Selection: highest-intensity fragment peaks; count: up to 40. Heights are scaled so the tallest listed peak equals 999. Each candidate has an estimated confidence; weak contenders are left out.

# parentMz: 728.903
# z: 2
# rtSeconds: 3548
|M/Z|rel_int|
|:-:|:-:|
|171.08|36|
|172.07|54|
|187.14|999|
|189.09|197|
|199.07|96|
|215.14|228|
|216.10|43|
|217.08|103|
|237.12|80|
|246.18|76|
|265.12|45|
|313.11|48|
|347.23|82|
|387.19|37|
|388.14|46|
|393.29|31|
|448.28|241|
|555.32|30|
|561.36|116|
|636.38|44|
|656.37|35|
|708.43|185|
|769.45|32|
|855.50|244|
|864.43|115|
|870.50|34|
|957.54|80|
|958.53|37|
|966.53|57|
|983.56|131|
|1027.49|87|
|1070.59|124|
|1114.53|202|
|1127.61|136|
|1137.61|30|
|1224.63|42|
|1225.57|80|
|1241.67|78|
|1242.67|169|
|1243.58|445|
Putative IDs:
1. TIGDLSTLTASEIK[Label:13C(6)15N(2)] [99%]
Calculated mass: 1455.7912 Da
Explained intensity: 33%
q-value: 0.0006
From protein: Telomere-associated protein RIF1 (RIF1, Q5UIP0)
Species: Homo sapiens
Precursor neutral mass: 1455.791 Da
Order not shown by the fragments: T1-I2, G3-D4, A10-K14
Ion assignments: 555.32 [y5], 656.37 [y6], 769.45 [y7], 870.50 [y8], 957.54 [y9], 1242.67 [y12], 215.14 [b2], 387.19 [b4], 187.14 [a2]

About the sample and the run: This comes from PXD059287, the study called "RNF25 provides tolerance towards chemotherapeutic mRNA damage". Organism of origin: Homo sapiens. Recorded for this sample: strain: HAP1; material: cells; dose: 5 µM; time: 4 hours; extract: diGly (ubiquitin remnant) peptide enrichment. Protease used: trypsin. Measured on Q Exactive Plus (HCD).